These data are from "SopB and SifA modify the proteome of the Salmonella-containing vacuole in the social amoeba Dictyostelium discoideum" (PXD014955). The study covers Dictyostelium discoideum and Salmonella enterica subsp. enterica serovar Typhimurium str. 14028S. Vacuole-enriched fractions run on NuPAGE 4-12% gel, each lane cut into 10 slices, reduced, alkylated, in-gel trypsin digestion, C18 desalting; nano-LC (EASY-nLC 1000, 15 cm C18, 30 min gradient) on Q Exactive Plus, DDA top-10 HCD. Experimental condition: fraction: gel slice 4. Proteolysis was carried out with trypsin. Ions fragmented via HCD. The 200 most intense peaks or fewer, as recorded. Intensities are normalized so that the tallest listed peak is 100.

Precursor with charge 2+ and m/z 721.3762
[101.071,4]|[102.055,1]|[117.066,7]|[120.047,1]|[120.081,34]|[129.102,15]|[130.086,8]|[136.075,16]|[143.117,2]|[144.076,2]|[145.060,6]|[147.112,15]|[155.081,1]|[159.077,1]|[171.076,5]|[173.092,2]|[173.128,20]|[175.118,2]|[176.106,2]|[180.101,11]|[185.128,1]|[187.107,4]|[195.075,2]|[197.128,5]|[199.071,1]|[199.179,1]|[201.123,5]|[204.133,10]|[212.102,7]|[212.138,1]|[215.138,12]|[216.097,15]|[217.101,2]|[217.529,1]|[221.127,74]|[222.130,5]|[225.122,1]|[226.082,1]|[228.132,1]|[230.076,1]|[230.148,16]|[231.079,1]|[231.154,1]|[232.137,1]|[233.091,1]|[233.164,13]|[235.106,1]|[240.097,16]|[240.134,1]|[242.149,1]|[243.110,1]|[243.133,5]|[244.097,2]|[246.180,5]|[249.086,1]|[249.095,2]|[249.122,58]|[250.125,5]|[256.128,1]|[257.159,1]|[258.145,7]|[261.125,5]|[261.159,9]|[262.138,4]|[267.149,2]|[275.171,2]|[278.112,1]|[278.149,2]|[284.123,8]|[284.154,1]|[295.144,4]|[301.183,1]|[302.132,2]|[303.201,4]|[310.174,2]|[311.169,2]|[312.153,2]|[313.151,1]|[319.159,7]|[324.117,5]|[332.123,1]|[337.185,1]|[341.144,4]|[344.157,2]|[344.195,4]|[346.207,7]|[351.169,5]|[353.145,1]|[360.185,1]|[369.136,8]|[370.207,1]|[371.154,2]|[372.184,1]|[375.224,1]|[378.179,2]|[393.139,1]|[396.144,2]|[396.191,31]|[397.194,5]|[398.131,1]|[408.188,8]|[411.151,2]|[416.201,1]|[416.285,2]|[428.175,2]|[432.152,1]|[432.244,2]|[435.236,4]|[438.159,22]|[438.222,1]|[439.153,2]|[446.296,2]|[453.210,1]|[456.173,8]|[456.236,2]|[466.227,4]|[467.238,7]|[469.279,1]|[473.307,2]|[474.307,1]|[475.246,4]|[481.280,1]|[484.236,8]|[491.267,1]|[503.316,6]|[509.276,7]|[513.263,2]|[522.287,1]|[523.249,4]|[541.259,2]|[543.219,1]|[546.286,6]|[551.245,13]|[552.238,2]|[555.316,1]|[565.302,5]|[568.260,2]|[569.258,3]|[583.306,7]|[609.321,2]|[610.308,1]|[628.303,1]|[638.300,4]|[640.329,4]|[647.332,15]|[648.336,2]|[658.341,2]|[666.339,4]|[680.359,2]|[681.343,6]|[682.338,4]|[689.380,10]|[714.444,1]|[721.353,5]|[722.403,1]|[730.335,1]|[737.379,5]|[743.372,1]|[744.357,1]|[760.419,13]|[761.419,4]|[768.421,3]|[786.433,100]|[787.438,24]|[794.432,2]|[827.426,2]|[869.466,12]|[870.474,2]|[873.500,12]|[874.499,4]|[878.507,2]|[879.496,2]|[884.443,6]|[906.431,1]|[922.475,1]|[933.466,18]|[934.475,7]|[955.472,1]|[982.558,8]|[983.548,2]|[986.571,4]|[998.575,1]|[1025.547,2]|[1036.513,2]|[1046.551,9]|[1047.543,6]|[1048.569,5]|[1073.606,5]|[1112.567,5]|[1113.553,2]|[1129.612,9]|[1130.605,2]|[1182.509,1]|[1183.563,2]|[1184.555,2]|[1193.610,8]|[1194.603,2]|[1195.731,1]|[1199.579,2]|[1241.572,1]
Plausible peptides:
1. TFFLM[Oxidation]PGE[Carbamidomethyl]SLVK: 35%
Observed mass: 1440.738 Da
Fragment assignments:
147.112 y1
246.180 y2
446.296 y4
689.380 y6
786.433 y7
933.466 y8
467.238 y8++
1046.551 y9
1193.610 y10
249.122 b2
396.191 b3
509.276 b4
129.102 y1-H2O
130.086 y1-NH3
768.421 y7-H2O
869.466 y8-CH4SO
435.236 y8-CH4SO++
982.558 y9-CH4SO
378.179 b3-H2O
491.267 b4-H2O
638.300 b5-H2O
221.127 a2
481.280 a4
155.081 internal PG
173.128 internal SL-CO
201.123 internal SL
233.164 internal FL-CO
261.125 internal LM[Oxidation]
261.159 internal FL
267.149 internal FF-CO
295.144 internal FF
341.144 internal PGE[Carbamidomethyl]
428.175 internal PGE[Carbamidomethyl]S
541.259 internal PGE[Carbamidomethyl]SL
640.329 internal PGE[Carbamidomethyl]SLV
120.081 immonium F
222.130 a2 M+1
250.125 b2 M+1
397.194 b3 M+1
787.438 y7 M+1
870.474 y8-CH4SO M+1
934.475 y8 M+1
1194.603 y10 M+1